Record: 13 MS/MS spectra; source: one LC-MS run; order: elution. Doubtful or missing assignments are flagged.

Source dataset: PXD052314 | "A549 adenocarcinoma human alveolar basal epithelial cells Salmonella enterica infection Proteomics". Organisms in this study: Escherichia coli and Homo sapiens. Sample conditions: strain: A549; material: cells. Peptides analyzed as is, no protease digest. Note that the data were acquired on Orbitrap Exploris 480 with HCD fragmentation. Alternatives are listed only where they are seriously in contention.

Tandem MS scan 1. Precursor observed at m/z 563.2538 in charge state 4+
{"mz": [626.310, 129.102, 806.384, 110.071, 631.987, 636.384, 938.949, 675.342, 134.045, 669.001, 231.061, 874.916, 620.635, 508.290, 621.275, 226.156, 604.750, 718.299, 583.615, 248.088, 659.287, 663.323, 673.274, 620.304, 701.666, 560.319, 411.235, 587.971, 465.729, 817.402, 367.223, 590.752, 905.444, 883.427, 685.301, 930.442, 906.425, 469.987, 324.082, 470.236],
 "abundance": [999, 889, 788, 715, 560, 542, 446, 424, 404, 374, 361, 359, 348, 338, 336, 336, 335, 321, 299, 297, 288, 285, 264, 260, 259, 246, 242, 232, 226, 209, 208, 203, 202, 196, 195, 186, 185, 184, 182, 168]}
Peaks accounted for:
y5: 560.32
y6 +D: 675.34
y7 +M: 806.38
y8 +V: 905.44
b6: 718.30
b10++: 604.75
b11++ +H: 673.27
immonium H: 110.07
Possible sequences: {"RTDTEDEHSHHVMDSVRQA": "fairly high"}
Mods: none | Molecular formula: C89H140N32O35S | Monoisotopic mass: 2248.9880 Da | Precursor mass error: -0.8 ppm | Bond coverage: 6 of 18 | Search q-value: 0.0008 | Species: Homo sapiens

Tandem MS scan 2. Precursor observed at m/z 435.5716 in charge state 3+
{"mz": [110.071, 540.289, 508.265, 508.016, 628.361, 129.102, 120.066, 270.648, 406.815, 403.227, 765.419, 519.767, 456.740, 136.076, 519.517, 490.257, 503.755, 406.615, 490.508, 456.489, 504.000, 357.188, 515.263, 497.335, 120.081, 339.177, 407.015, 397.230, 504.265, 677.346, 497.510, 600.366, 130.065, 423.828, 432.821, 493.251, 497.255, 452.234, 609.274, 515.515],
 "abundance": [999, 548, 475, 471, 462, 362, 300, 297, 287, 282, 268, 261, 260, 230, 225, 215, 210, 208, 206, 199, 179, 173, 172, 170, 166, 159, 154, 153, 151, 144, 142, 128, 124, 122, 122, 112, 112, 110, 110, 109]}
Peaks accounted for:
y3 +IRD: 403.23
y4 +H: 540.29
y4++: 270.65
y5 +H: 677.35
y5++: 339.18
b5: 628.36
b6 +H: 765.42
y7-H2O++: 452.23
a5: 600.37
immonium H: 110.07
Possible sequences: {"NRLLMHHIRD": "fairly high"}
Mods: none | Molecular formula: C55H93N21O14S | Monoisotopic mass: 1303.6932 Da | Precursor mass error: -0.1 ppm | Bond coverage: 3 of 9 | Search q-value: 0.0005 | Species: Homo sapiens

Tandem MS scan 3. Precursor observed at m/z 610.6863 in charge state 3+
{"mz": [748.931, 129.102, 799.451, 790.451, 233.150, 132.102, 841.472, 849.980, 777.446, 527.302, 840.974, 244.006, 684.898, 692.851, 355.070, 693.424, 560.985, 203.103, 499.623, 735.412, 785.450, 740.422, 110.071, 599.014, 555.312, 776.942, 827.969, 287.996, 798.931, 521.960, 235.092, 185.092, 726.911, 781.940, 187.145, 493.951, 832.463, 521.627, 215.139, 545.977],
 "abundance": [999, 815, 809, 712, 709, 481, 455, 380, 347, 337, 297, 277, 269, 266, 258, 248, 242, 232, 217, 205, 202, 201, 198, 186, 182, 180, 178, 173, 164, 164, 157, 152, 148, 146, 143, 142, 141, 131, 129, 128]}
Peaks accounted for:
y1 +I: 132.10
y2 +T: 233.15
b12++: 684.90
b13++ +Q: 748.93
b14++ +T: 799.45
b15++ +T: 849.98
y2-H2O: 215.14
b13-NH3++: 740.42
b14-H2O++: 790.45
b15-H2O++: 840.97
b15-NH3++: 841.47
int TT-H2O: 185.09
int TT: 203.10
Possible sequences: {"KGAKIKELRENTQTTI": "fairly high"}
Mods: none | Molecular formula: C78H140N24O26 | Monoisotopic mass: 1829.0371 Da | Precursor mass error: +0.0 ppm | Bond coverage: 4 of 15 | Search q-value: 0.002 | Species: Homo sapiens

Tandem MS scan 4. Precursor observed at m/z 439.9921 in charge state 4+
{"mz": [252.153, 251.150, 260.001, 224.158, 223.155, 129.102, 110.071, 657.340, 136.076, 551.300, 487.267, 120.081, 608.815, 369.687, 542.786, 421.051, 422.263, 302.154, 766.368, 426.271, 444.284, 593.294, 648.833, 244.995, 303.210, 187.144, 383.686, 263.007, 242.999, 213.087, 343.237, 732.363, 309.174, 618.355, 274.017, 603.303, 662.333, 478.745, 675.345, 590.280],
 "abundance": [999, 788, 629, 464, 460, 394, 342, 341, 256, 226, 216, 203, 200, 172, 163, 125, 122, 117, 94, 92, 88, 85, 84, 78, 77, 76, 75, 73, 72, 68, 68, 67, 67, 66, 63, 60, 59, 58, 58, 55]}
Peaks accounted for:
y7++: 487.27
y8++ +Q: 551.30
y9++ +D: 608.82
y10++ +P: 657.34
b3 +KTL: 343.24
b4 +T: 444.28
y1-H2O: 129.10
y8-NH3++: 542.79
y10-NH3++: 648.83
b4-H2O: 426.27
Possible sequences: {"KTLTPDQWARERQK": "fairly high"}
Mods: none | Molecular formula: C76H125N25O23 | Monoisotopic mass: 1755.9380 Da | Precursor mass error: +0.7 ppm | Bond coverage: 5 of 13 | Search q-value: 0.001 | Species: Homo sapiens

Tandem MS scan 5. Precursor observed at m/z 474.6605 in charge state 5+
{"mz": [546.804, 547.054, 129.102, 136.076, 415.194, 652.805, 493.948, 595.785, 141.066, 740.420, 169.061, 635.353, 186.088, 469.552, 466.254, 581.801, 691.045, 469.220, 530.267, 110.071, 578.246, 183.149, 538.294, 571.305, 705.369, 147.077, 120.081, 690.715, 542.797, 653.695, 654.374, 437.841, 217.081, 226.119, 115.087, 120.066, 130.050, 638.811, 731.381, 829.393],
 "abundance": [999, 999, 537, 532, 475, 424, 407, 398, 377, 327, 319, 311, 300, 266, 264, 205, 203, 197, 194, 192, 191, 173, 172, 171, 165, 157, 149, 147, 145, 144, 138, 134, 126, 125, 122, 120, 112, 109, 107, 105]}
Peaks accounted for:
y1 +Q: 147.08
y9++: 571.31
y10++ +K: 635.35
y12++ +PI: 740.42
y12+++: 493.95
y16+++: 653.70
b2 +AN: 186.09
y1-NH3: 130.05
b2-NH3: 169.06
int PQDKVH: 705.37
immonium H: 110.07
immonium F: 120.08
immonium Y: 136.08
Possible sequences: {"ANPQDKVHPIKSEFIRAKYQ": "fairly high"}
Mods: none | Molecular formula: C107H169N31O30 | Monoisotopic mass: 2368.2652 Da | Precursor mass error: +0.4 ppm | Bond coverage: 6 of 19 | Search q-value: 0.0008 | Species: Homo sapiens

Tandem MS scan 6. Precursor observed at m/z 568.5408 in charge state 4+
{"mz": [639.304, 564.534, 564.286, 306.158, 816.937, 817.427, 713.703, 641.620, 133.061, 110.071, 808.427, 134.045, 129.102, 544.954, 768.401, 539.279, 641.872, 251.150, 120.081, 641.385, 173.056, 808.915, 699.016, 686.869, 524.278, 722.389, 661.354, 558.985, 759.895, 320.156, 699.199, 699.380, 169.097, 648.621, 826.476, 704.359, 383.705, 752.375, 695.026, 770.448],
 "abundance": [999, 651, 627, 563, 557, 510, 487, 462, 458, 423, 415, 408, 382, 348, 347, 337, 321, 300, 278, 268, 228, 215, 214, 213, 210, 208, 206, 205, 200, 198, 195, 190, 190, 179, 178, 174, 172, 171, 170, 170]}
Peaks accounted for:
y1 +N: 133.06
y13++: 686.87
y14++ +Y: 768.40
y15+++ +P: 544.95
b5: 639.30
b5++: 320.16
b19+++: 713.70
y2-NH3: 173.06
y14-NH3++: 759.90
precursor-NH3++++: 564.29
int MRVH: 524.28
immonium H: 110.07
precursor-NH3++++ 13C: 564.53
Possible sequences: {"DMRVHPYQRIVTADRAATGN": "low"}

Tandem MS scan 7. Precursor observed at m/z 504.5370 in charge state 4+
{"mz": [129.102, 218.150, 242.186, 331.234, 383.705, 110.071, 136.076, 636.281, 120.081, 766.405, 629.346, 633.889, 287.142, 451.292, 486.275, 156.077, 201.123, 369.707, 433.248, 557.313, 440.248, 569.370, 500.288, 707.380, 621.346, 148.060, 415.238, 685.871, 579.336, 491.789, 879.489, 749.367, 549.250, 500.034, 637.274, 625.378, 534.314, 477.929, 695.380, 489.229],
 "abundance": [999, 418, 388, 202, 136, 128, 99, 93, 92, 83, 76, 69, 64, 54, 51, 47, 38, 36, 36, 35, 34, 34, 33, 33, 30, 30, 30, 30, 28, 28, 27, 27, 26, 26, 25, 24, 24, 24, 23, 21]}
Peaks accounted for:
y1 +E: 148.06
y5: 549.25
y6 +S: 636.28
y7 +L: 749.37
b9++: 569.37
b10++ +E: 633.89
b10-NH3++: 625.38
precursor-H2O++++: 500.03
precursor-NH3++++: 500.29
Possible sequences: {"RQLTLRKLQELSSKADE": "fairly high"}
Mods: none | Molecular formula: C85H151N27O29 | Monoisotopic mass: 2014.1171 Da | Precursor mass error: +0.9 ppm | Bond coverage: 5 of 16 | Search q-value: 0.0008 | Species: Homo sapiens

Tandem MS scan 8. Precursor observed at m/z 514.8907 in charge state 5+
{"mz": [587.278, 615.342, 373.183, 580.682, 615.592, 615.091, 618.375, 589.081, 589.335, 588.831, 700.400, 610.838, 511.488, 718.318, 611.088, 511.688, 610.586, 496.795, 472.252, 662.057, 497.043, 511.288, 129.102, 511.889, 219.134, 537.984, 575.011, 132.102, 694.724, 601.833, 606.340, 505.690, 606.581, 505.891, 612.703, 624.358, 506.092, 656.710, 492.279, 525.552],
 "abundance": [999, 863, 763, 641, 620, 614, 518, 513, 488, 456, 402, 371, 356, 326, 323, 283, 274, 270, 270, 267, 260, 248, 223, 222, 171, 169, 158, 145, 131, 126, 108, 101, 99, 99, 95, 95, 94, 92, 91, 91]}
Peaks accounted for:
y1 +L: 132.10
y2 +S: 219.13
y13+++: 537.98
y14+++ +K: 580.68
y15+++ +L: 618.38
y16+++ +M: 662.06
y17+++ +D: 700.40
b3 +RSE: 373.18
b4 +V: 472.25
b5 +D: 587.28
b6 +M: 718.32
precursor-H2O^5: 511.29
precursor-NH3^5: 511.49
precursor-NH3^5 13C: 511.69
precursor-NH3^5 13C2: 511.89
Possible sequences: {"RSEVDMLKIRSEFKRKYGKSL": "fairly high"}
Mods: none | Molecular formula: C113H192N34O32S | Monoisotopic mass: 2569.4163 Da | Precursor mass error: +0.3 ppm | Bond coverage: 8 of 20 | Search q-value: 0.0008

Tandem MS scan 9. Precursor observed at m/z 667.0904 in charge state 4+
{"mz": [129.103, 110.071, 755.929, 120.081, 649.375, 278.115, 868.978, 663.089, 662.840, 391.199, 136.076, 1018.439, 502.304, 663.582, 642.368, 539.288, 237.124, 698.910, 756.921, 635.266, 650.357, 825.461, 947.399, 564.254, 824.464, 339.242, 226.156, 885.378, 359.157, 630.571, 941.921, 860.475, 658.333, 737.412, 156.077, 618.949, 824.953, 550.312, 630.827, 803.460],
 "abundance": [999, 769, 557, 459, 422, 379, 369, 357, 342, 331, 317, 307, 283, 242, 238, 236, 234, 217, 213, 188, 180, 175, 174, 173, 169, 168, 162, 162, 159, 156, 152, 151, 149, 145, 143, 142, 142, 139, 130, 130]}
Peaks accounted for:
y11++: 642.37
y12++ +I: 698.91
y13++ +N: 755.93
y14++ +H: 824.46
b8: 947.40
b9 +A: 1018.44
b11++ +HN: 635.27
y7-H2O++: 391.20
precursor-NH3++++: 662.84
immonium H: 110.07
immonium F: 120.08
precursor-NH3++++ 13C: 663.09
Possible sequences: {"SNQNRSMEAHNILSKRGFSVRSF": "low"}

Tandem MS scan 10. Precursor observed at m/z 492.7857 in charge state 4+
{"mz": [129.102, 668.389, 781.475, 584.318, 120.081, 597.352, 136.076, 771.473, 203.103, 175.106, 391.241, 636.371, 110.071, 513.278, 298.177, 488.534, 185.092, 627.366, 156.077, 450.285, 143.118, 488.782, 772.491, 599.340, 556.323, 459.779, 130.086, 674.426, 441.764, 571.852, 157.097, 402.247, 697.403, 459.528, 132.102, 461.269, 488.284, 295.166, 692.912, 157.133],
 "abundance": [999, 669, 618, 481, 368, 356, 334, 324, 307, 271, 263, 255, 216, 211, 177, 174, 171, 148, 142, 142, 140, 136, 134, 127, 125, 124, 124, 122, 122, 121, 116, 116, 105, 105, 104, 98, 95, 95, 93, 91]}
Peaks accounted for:
y6: 674.43
y7 +P: 771.47
y8++ +K: 450.29
y10++ +KD: 571.85
y11++ +E: 636.37
y12++ +L: 692.91
b4: 513.28
b5 +A: 584.32
b6 +L: 697.40
b10++: 599.34
y11-H2O++: 627.37
a5: 556.32
precursor-H2O++++: 488.28
precursor-NH3++++: 488.53
int PSL: 298.18
precursor-NH3++++ 13C: 488.78
Possible sequences: {"DRLQALEKDKPSLRVIS": "fairly high"}
Mods: none | Molecular formula: C85H150N26O27 | Monoisotopic mass: 1967.1164 Da | Precursor mass error: -1.4 ppm | Bond coverage: 7 of 16 | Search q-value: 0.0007 | Species: Homo sapiens

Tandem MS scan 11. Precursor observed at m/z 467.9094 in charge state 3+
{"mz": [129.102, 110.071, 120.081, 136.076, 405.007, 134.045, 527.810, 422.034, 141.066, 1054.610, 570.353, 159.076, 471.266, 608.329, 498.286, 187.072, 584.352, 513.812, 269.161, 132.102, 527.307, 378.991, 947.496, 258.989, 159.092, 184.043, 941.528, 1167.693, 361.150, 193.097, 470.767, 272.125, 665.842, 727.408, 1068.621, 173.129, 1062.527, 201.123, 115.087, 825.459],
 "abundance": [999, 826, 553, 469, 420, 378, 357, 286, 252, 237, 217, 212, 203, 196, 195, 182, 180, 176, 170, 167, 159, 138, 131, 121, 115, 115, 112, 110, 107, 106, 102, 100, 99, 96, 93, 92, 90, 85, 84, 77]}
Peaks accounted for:
y1 +L: 132.10
y2 +H: 269.16
y7: 825.46
y9++ +AV: 498.29
y11++ +GY: 608.33
y12++ +D: 665.84
b2 +AD: 187.07
a2: 159.08
immonium H: 110.07
immonium Y: 136.08
Possible sequences: {"ADGYAVDRAITHL": "high"}
Mods: none | Molecular formula: C61H96N18O20 | Monoisotopic mass: 1400.7048 Da | Precursor mass error: +1.1 ppm | Bond coverage: 6 of 12 | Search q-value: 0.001 | Species: Homo sapiens

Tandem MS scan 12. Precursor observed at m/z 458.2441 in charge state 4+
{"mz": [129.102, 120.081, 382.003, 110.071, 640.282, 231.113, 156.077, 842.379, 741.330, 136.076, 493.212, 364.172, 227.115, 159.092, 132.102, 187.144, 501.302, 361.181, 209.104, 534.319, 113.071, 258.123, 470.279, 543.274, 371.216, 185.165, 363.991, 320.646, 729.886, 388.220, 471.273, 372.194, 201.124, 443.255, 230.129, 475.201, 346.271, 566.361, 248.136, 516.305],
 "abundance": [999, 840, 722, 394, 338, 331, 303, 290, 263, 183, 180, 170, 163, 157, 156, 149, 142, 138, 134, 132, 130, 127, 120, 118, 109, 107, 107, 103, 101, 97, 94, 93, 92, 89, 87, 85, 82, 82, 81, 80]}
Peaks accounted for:
y1 +H: 156.08
y2 +A: 227.12
y3 +H: 364.17
y4 +E: 493.21
y5 +F: 640.28
y5++: 320.65
y6 +T: 741.33
y7 +T: 842.38
y2-H2O: 209.10
y4-H2O: 475.20
b2-H2O: 258.12
b3-NH3: 372.19
b4-H2O: 470.28
a2: 248.14
int KTGT: 388.22
immonium H: 110.07
immonium F: 120.08
Possible sequences: {"QFLVKTGTITTFEHAH": "fairly high"}
Mods: none | Molecular formula: C84H128N22O24 | Monoisotopic mass: 1828.9472 Da | Precursor mass error: +0.1 ppm | Bond coverage: 7 of 15 | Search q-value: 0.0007 | Species: Homo sapiens

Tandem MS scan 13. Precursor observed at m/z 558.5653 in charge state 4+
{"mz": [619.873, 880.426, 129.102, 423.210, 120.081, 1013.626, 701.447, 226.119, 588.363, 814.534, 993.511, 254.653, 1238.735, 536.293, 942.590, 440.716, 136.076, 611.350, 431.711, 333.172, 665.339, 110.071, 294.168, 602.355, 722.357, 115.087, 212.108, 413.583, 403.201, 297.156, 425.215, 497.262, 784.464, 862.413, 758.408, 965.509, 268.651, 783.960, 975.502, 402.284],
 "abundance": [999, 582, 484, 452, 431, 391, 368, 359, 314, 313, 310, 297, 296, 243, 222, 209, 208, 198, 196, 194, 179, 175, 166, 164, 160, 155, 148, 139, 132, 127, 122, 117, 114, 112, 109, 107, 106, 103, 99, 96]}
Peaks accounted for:
y3 +RKV: 402.28
y4 +W: 588.36
y5 +L: 701.45
y6 +L: 814.53
y7 +Q: 942.59
y8 +A: 1013.63
y10 +PQ: 1238.74
y10++: 619.87
y10+++: 413.58
y14++: 783.96
b2 +RH: 294.17
b3 +E: 423.21
b3++: 212.11
b4 +I: 536.29
b4++: 268.65
b5 +E: 665.34
b5++: 333.17
b6 +G: 722.36
b8 +TG: 880.43
b8++: 440.72
b9 +L: 993.51
b9++: 497.26
b7-H2O++: 403.20
b8-H2O: 862.41
b8-H2O++: 431.71
b9-H2O: 975.50
int PQ: 226.12
int PQA: 297.16
int PQAQ: 425.22
immonium H: 110.07
y14++ 13C: 784.46
Possible sequences: {"RHEIEGTGLPQAQLLWRKV": "high"}
Mods: none | Molecular formula: C100H163N31O27 | Monoisotopic mass: 2230.2335 Da | Precursor mass error: -0.6 ppm | Bond coverage: 13 of 18 | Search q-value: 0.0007 | Species: Homo sapiens